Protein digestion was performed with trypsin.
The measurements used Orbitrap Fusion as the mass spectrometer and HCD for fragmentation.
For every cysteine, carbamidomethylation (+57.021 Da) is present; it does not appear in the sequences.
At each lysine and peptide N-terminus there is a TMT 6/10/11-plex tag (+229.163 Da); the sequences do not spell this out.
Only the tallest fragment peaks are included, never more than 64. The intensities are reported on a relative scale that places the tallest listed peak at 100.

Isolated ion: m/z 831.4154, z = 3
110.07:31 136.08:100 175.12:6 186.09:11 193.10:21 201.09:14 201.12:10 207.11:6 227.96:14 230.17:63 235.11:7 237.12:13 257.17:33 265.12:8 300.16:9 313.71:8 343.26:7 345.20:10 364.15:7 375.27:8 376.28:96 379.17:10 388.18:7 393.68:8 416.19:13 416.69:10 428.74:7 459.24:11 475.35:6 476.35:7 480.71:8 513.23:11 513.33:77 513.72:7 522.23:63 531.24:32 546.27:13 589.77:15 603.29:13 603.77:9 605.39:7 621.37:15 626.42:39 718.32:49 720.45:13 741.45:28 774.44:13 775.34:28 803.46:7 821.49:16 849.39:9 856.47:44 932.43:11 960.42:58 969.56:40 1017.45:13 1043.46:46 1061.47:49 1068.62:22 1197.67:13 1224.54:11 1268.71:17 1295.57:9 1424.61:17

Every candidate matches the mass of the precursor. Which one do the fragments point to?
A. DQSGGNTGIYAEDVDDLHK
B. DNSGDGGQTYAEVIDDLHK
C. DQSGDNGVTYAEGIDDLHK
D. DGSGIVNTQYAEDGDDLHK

Option: B; peptide: DNSGDGGQTYAEVIDDLHK.

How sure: almost certain
Peaks accounted for: {"136.08": "imm(Y)", "376.28": "y1", "513.33": "y2", "230.17": "intact tag", "960.42": "b8", "718.32": "b5", "1061.47": "b9", "1043.46": "b9-H2O", "856.47": "y5", "969.56": "y6", "626.42": "y3", "257.17": "y2²⁺", "110.07": "imm(H)", "741.45": "y4", "775.34": "b6", "1068.62": "y7", "1424.61": "b12", "1268.71": "y9", "201.09": "internal AE", "1197.67": "y8", "603.29": "b4", "546.27": "b3", "237.12": "internal TY-CO", "459.24": "b2", "932.43": "a8", "186.09": "internal GQ", "345.20": "b1", "1295.57": "b11", "300.16": "internal AEV", "313.71": "y3²⁺", "265.12": "internal TY", "428.74": "y5²⁺", "364.15": "internal YAE", "235.11": "internal YA", "207.11": "internal YA-CO"}